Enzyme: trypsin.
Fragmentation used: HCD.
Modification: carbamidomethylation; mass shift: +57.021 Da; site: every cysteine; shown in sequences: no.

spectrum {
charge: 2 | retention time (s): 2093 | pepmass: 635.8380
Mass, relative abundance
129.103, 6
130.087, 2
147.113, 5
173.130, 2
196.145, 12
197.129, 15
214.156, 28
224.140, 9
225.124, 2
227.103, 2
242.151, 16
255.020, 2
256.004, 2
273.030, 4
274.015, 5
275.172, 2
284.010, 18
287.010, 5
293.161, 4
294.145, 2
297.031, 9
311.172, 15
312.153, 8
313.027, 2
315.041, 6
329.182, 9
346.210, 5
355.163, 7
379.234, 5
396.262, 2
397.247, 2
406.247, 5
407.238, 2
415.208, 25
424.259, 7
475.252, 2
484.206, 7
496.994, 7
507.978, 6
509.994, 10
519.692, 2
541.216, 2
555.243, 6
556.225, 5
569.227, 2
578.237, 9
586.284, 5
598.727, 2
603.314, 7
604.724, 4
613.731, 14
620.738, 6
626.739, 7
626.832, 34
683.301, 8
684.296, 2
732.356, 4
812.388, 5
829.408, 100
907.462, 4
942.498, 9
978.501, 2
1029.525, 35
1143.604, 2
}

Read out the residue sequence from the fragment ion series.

Neutral mass 1269.661 Da (precursor m/z 635.8380, 2+).

y series | from C-terminus | start H2O + H+ (19.018):
y1 147.113: +128.095 = K
y2 275.172: +128.059 = Q
y3 346.210: +71.038 = A
y4 475.252: +129.042 = E
y5 603.314: +128.062 = Q
y6 732.356: +129.042 = maybe E
y7 829.408: +97.052 = P
y8 942.498: +113.090 = L/I
y9 1029.525: +87.027 = S
Last y ion to whole peptide (MH+): 241.14 = a gap that may be L/I + Q (this step gives no order)

For the b series, read from the N-terminus and start from a proton (1.007):
b2 242.151: +241.144 = a gap that may be L/I + Q (this step gives no order)
b3 329.182: +87.031 = S

These singly charged ions give only part of the sequence: [241.144]SLP[129.042]QEAQK. L = Leu or Ile.

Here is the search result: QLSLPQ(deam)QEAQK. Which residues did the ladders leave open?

- QL: calculated 241.143, observed 241.144
- Q(deam): calculated 129.043, observed 129.042
Total: 1269.656 Da calculated, 1269.661 Da from the precursor.

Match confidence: 95%
Ions assigned: y1-H2O = 129.103; y1-NH3 = 130.087; y1 = 147.113; a2 = 214.156; b2-H2O = 224.140; b2-NH3 = 225.124; internal PQ(deam) = 227.103; b2 = 242.151; y2 = 275.172; b3-H2O = 311.172; b3-NH3 = 312.153; b3 = 329.182; y3 = 346.210; internal PQ(deam)Q = 355.163; y7++ = 415.208; b4-H2O = 424.259; y4 = 475.252; internal PQ(deam)QE = 484.206; internal PQ(deam)QEA = 555.243; y5-NH3 = 586.284; y5 = 603.314; prec-H2O++ = 626.832; internal PQ(deam)QEAQ = 683.301; y6 = 732.356; y7-NH3 = 812.388; y7 = 829.408; b8-H2O = 907.462; y8 = 942.498; b9-H2O = 978.501; y9 = 1029.525